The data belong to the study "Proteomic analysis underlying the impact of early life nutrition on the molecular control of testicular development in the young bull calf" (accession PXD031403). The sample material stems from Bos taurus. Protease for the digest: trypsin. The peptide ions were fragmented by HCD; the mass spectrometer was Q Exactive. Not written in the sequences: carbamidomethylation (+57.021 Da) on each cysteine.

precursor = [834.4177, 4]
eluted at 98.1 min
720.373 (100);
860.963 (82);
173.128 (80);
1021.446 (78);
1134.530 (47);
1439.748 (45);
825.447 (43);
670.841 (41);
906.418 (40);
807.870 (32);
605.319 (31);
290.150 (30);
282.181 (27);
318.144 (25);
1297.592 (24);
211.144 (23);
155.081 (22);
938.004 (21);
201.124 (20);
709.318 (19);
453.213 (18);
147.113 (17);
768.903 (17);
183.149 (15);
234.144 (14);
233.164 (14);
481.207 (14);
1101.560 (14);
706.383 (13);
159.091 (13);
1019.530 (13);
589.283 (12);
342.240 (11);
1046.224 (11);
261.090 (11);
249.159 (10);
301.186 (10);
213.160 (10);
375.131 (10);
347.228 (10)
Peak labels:
mz,ion
147.113,y1 +K
234.144,y2 +S
347.228,y3 +L
605.319,y5 +EE
906.418,y7 +WD
1021.446,y8 +D
1134.530,y9 +L
1297.592,y10 +Y
807.870,y13(2+) +PGY
213.160,b2 +VL
670.841,b11(2+)
1439.748,b12 +V
720.373,b12(2+)
768.903,b13(2+) +P
825.447,b14(2+) +L
860.963,b15(2+) +A
938.004,b17(2+) +PG
1019.530,b18(2+) +Y
155.081,PG internal
173.128,LS-CO internal
183.149,PL-CO internal
201.124,LS internal
211.144,PL internal
282.181,PLA internal
318.144,PGY internal
481.207,PGYY internal
709.318,PGYYLD internal
159.091,immonium W
Rank 1: VLIYNRPHTDMVPLAPGYYLDWDEELSK - 99%
Elemental formula: C154H228N36O45S
Error: +1.1 ppm
Cleavages seen: 15 of 27
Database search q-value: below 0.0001
Protein match: Acyl-CoA synthetase short-chain family member 3, mitochondrial (ACSS3, A7MB45)
Protein positions: 251-278
Protein's organism: Bos taurus
Measured neutral mass: 3333.642 Da
Stretches of unproven order: V1-L2, I3-M11, P16-G17, W22-D23